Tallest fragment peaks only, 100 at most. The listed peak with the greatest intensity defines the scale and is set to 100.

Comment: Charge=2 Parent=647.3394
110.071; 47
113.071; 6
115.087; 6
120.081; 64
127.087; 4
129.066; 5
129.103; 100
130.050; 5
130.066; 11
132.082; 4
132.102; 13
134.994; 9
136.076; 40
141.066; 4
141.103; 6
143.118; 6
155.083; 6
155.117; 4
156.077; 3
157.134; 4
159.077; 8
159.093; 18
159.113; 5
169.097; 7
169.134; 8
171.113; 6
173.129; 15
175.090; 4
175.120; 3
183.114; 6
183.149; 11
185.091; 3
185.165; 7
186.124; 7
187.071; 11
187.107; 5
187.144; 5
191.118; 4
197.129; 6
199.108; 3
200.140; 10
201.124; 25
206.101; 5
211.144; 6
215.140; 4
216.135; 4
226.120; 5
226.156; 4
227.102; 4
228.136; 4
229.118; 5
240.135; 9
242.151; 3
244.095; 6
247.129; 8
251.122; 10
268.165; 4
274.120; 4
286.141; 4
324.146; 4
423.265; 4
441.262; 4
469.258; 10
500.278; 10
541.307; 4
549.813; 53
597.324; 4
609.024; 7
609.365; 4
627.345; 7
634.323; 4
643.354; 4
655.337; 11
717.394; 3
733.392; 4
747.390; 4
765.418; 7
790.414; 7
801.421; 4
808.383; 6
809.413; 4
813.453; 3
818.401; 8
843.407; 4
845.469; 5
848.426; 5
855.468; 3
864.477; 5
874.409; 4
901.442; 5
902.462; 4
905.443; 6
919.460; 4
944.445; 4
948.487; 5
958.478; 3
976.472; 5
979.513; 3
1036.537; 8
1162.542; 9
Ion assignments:
132.102: y1
247.129: y2
765.418: y7
864.477: y8
979.513: y9
1036.537: y10
801.421: b9
948.487: b10
229.118: y2-H2O
240.135: b3-H2O
120.081: imm F
Top candidate: GSLGDVSKGFVDL
Conf.: high
Modifications: none
Elemental formula: C57H92N14O20
Calculated mass: 1292.6612 Da
Mass error: +2.3 ppm
Explained intensity: 15%
Bonds covered: 8 of 12
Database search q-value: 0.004
Precursor neutral mass: 1292.664 Da
Order not fixed by the main ion series: G1-L3, S7-G9

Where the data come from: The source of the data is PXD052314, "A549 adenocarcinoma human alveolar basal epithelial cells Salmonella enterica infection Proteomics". Species in the dataset: Escherichia coli and Homo sapiens. Experimental condition: strain: A549; material: cells. Sample preparation did not include digestion with a protease. Measured on Orbitrap Exploris 480 (HCD).